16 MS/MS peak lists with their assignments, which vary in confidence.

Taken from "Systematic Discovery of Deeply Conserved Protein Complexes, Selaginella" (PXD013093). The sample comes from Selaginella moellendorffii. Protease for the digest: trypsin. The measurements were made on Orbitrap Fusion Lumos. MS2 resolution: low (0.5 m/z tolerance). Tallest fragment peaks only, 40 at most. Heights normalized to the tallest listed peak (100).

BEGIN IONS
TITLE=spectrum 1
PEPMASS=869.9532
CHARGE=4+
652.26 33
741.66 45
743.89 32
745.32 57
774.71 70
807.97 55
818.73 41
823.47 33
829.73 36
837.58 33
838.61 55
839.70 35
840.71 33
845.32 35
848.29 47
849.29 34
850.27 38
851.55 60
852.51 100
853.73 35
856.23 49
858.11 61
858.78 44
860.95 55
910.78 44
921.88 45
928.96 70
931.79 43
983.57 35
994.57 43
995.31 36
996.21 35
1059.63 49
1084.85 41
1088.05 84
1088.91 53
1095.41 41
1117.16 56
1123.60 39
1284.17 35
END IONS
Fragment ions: 910.78 y9, 994.57 y18 2+, 1088.05 y20 2+ +GE, 931.79 b17 2+
Ranked matches:
- KVSTGEHTVEYAGEFIIEDQFGKPGAILVANR isolated at M+1, probability 80%

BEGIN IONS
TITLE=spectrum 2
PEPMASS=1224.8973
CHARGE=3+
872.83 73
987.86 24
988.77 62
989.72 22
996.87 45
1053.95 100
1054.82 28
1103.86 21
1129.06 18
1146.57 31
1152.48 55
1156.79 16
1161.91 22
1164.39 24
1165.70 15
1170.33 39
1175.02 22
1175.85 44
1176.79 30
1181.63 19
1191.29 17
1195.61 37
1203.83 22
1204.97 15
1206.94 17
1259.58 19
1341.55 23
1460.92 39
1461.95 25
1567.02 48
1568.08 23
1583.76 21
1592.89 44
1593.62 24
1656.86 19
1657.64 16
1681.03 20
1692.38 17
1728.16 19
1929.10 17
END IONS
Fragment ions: no assignments
Ranked matches: no peptide assigned

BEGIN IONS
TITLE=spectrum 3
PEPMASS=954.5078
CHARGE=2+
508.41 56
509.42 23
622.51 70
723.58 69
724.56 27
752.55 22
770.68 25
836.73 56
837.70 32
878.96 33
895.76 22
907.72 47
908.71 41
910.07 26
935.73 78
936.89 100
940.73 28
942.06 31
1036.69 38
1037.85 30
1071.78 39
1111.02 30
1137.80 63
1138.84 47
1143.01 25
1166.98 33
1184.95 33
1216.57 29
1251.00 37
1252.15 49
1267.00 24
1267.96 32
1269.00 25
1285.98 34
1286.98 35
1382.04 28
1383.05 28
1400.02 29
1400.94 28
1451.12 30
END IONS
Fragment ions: 508.41 y4, 622.51 y5 +N, 723.58 y6 +T, 836.73 y7 +L, 907.72 y8 +A, 1036.69 y9 +E, 1137.80 y10 +T, 1251.00 y11 +I, 1451.12 y13 +SL, 770.68 b7, 1071.78 b10 +TEA, 1184.95 b11 +L, 1285.98 b12 +T, 1400.02 b13 +N, 752.55 b7-H2O, 1267.96 b12-H2O, 1382.04 b13-H2O, 509.42 y4 isotope, 724.56 y6 isotope, 837.70 y7 isotope, 1037.85 y9 isotope, 1138.84 y10 isotope, 1269.00 b12-H2O isotope, 1383.05 b13-H2O isotope, 1400.94 b13 isotope
Ranked matches:
- EDLVSLITEALTNPTYK isolated at M+1, probability 99%

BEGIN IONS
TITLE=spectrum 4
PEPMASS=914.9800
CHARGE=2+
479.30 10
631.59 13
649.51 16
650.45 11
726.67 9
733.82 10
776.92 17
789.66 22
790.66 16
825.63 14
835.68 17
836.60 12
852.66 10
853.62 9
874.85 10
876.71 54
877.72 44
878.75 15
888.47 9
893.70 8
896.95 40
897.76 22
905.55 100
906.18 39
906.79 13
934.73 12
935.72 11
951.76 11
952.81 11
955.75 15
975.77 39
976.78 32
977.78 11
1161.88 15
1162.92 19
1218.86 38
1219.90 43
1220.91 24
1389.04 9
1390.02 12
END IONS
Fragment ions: 631.59 y7, 789.66 y9 +GT, 876.71 y10 +S, 975.77 y11 +V, 1161.88 y12 +W, 1218.86 y13 +G, 1389.04 y15 +GL, 852.66 b7, 951.76 b8 +V, 479.30 b4-NH3, 649.51 b6-NH3, 835.68 b7-NH3, 934.73 b8-NH3
Ranked matches:
- QFYGLGWVSGTGGGVTLK isolated at M+2, probability 90%

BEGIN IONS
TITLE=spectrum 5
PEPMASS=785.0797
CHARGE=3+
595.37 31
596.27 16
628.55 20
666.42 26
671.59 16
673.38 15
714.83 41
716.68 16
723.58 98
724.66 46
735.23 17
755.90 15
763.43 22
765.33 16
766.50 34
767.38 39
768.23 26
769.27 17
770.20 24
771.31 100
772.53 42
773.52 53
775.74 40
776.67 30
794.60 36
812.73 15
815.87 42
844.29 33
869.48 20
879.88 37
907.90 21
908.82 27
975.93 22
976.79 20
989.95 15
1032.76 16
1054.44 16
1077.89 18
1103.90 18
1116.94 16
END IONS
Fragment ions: 595.37 y5, 666.42 y6 +A, 723.58 y7 +G, 794.60 y8 +A, 1116.94 b11, 908.82 b20 2+, 596.27 y5 isotope, 724.66 y7 isotope
Ranked matches:
- ALAEN(+0.98)GVVTFISAATLAGAGYNNK, probability 80%
- ALAENGVVTFISAATLAGAGYNNK isolated at M+1, probability 10%
A deamidated peptide is hard to tell from a heavier isotope of the unmodified one.

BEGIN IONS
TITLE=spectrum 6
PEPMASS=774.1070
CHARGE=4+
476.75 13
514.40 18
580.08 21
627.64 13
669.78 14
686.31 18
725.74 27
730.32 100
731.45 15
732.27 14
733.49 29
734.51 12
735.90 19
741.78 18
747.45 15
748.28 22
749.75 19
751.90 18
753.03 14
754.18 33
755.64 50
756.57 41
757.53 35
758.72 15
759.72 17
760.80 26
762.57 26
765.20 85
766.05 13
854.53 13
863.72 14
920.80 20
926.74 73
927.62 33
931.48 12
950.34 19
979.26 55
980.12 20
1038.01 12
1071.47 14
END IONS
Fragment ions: 476.75 y8 2+, 926.74 y16 2+, 979.26 y26 3+, 514.40 b10 2+, 749.75 b14 2+
Ranked matches:
- ASSASEDIHENVEEEQTNVAVPHEVSER isolated at M+1, probability 30%

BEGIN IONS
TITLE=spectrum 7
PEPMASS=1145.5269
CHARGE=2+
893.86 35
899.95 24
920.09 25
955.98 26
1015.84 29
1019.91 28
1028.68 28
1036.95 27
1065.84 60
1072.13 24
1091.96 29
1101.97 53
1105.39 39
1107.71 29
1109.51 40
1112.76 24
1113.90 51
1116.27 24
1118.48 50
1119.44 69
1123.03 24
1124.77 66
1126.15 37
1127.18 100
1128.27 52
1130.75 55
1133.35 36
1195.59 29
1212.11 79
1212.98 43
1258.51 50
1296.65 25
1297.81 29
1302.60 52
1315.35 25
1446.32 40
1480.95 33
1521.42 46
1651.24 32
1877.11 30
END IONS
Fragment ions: no assignments
Ranked matches: no reliable match

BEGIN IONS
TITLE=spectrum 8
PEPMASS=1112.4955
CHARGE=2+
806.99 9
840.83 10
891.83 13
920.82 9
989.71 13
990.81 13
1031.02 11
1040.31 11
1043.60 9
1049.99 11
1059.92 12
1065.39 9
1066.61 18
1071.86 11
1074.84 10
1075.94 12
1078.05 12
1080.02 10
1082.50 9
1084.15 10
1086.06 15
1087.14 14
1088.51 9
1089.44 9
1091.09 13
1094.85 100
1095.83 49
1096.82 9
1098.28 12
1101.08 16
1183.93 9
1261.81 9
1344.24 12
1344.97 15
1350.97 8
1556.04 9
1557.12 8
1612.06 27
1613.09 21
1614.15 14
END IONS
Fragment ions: 990.81 y9, 1344.97 y13, 1556.04 y15 +PN, 920.82 b9-NH3, 1557.12 y15 isotope
Ranked matches:
- YYDGIGPNGPEAN(+0.98)GGAQNDWK, probability 20%
- YYDGIGPN(+0.98)GPEANGGAQNDWK, probability 15%
- YYDGIGPNGPEANGGAQNDWK isolated at M+1, probability 10%
- YYDGIGPNGPEANGGAQN(+0.98)DWK, probability 5%
A deamidated peptide is hard to tell from a heavier isotope of the unmodified one.

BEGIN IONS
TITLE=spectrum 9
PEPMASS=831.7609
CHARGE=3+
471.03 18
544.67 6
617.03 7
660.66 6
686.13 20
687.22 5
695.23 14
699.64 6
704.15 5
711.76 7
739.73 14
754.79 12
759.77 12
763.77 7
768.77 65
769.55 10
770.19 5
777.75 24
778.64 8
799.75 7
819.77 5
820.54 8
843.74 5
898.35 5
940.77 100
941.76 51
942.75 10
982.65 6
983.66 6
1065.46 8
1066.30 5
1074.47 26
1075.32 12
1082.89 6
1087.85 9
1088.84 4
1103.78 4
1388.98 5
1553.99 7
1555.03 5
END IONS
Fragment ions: 699.64 y7, 843.74 y9 +GS, 940.77 y10 +P, 471.03 y10 2+, 1087.85 y11 +F, 544.67 y11 2+, 820.54 b6, 1103.78 b9 +GLI, 617.03 b10 2+ +E, 660.66 b11 2+ +S, 704.15 b12 2+ +S, 1553.99 b13 +F, 777.75 b13 2+, 898.35 b16 2+ +PGS, 1074.47 b20 2+, 695.23 b12-H2O 2+, 768.77 b13-H2O 2+, 941.76 y10 isotope, 1088.84 y11 isotope, 1555.03 b13 isotope
Ranked matches:
- W(+31.99)YSHITGLIESSFPGSPVGVSLK, probability 25%

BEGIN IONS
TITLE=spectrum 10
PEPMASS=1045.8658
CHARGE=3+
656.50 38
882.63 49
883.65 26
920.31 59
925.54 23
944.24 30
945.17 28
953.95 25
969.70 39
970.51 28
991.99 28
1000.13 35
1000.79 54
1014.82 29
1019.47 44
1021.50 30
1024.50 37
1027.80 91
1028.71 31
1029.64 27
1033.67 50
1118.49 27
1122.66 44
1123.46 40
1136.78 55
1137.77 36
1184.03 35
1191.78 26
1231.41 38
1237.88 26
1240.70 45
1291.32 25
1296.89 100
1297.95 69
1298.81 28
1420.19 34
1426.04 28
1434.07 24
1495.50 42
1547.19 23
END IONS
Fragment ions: 656.50 y5, 882.63 y7 +LI, 1296.89 y11, 1426.04 y12 +E, 1000.13 y17 2+, 1136.78 b10, 1434.07 b13 +PTV, 1547.19 b14 +I, 920.31 b16 2+ +YE, 1184.03 b21 2+, 883.65 y7 isotope, 1137.77 b10 isotope, 1297.95 y11 isotope
Ranked matches:
- DGKPYALDYLPTVIYEPMSVLITM(+15.99)FNK isolated at M+1, probability 85%

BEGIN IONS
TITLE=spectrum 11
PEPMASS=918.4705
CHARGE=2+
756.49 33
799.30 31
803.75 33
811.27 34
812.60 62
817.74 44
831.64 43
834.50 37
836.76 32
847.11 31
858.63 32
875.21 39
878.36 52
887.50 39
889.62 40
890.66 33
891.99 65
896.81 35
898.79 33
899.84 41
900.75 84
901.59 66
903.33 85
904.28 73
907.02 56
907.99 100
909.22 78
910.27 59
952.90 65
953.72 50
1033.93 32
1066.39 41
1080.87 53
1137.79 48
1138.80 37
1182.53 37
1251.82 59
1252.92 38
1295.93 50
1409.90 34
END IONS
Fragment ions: 896.81 y7, 1080.87 y9 +PS, 1137.79 y10 +G, 1251.82 y11 +N, 817.74 y15 2+, 756.49 b8, 1138.80 y10 isotope, 1252.92 y11 isotope
Ranked matches:
- DSVVALNGPSW(+31.99)TVVFGR, probability 25%

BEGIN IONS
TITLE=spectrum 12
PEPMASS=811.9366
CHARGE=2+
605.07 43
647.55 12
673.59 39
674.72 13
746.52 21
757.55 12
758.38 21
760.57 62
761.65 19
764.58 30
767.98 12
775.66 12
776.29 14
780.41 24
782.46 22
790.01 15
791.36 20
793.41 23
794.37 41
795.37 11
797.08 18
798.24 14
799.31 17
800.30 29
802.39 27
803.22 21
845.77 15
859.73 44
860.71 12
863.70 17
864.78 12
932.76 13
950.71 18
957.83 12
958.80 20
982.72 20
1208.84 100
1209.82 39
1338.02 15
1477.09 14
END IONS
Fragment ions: 673.59 y6, 760.57 y7 +S, 859.73 y8 +V, 958.80 y9 +V, 764.58 b7, 863.70 b8 +V, 950.71 b9 +S, 1477.09 b14, 647.55 b6-H2O, 746.52 b7-H2O, 932.76 b9-H2O, 674.72 y6 isotope, 860.71 y8 isotope, 864.78 b8 isotope
Ranked matches:
- TYLSEAVVSN(+0.98)GQLLK, probability 65%
- TYLSEAVVSNGQ(+0.98)LLK, probability 10%
Localization is not certain.

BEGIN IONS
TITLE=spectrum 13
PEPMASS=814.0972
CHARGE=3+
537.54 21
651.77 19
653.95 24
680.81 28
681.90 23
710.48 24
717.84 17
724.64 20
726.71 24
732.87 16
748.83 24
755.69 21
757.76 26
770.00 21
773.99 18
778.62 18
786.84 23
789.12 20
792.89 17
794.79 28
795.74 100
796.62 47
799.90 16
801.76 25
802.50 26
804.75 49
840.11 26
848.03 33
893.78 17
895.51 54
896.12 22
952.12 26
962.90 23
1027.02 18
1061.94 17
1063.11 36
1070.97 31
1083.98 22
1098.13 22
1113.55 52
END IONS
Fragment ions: 717.84 y12 2+, 773.99 y13 2+ +L, 1113.55 y19 2+, 789.12 b14 2+, 952.12 b17 2+ +NVI
Ranked matches:
- DVTTSFLELDQEVVNVILNYK isolated at M+1, probability 60%

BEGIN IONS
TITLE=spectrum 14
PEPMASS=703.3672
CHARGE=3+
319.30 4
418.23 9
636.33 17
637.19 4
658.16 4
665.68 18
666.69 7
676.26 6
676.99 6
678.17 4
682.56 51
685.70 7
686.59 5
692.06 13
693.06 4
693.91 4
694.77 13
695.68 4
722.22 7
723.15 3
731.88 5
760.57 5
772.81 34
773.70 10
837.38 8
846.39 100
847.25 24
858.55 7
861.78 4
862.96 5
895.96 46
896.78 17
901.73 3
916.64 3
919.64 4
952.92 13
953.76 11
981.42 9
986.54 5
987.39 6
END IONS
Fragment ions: 858.55 y7, 986.54 y8 +K, 722.22 y13 2+, 772.81 y14 2+ +T, 846.39 y15 2+ +F, 895.96 y16 2+ +V, 952.92 y17 2+ +N, 319.30 b3 +M(+15.99)GN, 418.23 b4 +V, 665.68 y12 2+ or b13-H2O 2+, 981.42 y18 2+ or b18 2+
Ranked matches:
- M(+15.99)GNVFTIGQGTKPW(+31.99)VSLPK, probability 80%

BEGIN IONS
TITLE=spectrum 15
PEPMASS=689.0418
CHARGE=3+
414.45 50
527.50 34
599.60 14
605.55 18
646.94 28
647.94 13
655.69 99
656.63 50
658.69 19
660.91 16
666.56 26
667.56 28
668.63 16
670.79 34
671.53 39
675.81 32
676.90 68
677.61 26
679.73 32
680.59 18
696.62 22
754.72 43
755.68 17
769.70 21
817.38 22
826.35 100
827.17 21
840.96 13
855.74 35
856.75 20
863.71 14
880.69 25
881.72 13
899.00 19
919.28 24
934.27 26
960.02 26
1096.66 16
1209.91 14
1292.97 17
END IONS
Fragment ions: 414.45 y4, 527.50 y5 +I, 655.69 y6 +Q, 754.72 y7 +V, 855.74 y8 +T, 666.56 b5, 880.69 b7 +TL, 1096.66 b9 +SE, 1209.91 b10 +L, 605.55 b10 2+, 769.70 b13 2+ +TVQ, 826.35 b14 2+ +I, 863.71 b7-NH3, 646.94 b11-H2O 2+, 696.62 b12-H2O 2+, 817.38 b14-H2O 2+, 656.63 y6 isotope, 755.68 y7 isotope, 856.75 y8 isotope, 881.72 b7 isotope
Ranked matches:
- YSWTQTLSELTVQIPVAK isolated at M+1, probability 85%

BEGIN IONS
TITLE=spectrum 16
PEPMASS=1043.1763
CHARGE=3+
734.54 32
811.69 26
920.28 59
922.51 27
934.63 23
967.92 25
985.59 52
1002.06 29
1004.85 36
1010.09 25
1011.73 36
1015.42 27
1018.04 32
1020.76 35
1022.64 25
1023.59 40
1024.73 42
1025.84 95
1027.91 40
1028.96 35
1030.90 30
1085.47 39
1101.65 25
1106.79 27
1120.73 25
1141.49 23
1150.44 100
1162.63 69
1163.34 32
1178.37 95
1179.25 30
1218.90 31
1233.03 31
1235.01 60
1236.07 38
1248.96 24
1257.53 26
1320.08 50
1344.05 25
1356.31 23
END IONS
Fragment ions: 734.54 y6, 934.63 y8 +EA, 1162.63 y10 +DL, 1106.79 y19 2+, 1150.44 y20 2+ +S, 1257.53 y22 2+ +TI
Ranked matches:
- VTEEGVTISSPFAIETNW(+3.99)DLEAFQNPTK, probability 35%